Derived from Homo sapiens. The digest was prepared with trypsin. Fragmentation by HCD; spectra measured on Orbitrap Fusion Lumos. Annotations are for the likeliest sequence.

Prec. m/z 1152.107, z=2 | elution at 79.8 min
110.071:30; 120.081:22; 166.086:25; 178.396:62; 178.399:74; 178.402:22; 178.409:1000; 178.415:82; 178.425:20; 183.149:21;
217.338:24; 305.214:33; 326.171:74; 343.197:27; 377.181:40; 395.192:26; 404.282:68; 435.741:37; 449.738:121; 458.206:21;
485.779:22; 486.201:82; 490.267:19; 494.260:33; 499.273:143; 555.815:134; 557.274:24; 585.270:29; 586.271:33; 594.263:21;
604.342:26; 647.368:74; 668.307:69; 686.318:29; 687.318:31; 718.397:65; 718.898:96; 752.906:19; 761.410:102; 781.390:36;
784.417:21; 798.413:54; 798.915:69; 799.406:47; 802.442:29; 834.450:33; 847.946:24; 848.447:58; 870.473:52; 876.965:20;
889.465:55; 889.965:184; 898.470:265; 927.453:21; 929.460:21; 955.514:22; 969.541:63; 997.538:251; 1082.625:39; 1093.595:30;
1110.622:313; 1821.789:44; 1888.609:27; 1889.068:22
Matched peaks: y1 = 166.086, y3 = 395.192, b1 = 404.282, b4 = 647.368, b5 = 761.410, b6 = 898.470, b7 = 997.538, b8 = 1110.622, b9²⁺ = 604.342, b11²⁺ = 718.397, b12²⁺ = 798.413, b13²⁺ = 847.946, y3-H2O = 377.181, y4-H2O = 490.267, b8-NH3 = 1093.595, b14-H2O²⁺ = 889.465, a6 = 870.473, a7 = 969.541, a8 = 1082.625, int(PLD) = 326.171, int(TLQ) = 343.197, int(PLDC[+57.0215]) = 486.201, int(PLDC[+57.0215]V) = 585.270, int(PLDC[+57.0215]VT) = 686.318, immonium H = 110.071, immonium F = 120.081, cleaved tag = 305.214, b11²⁺ iso1 = 718.898, b12²⁺ iso1 = 798.915
Proposed sequence: [+304.2071]-VGADNHVLPLDC[+57.0215]VTLQTF
P(correct): 99%
Modified residues: a TMTpro tag on the N-terminus and carbamidomethylation on C12
Chemical formula: C96[13C]7H164N24[15N]2O31S
Share of listed intensity explained: 45%
Bond coverage: 12 of 17
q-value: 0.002
Protein: Glycogen debranching enzyme (AGL, P35573)
Position in protein: 115-132
Species: Homo sapiens
Measured neutral mass: 2302.199 Da
Order not fixed by the main ion series: G2-D4, L10-D11, T14-L15, Q16-T17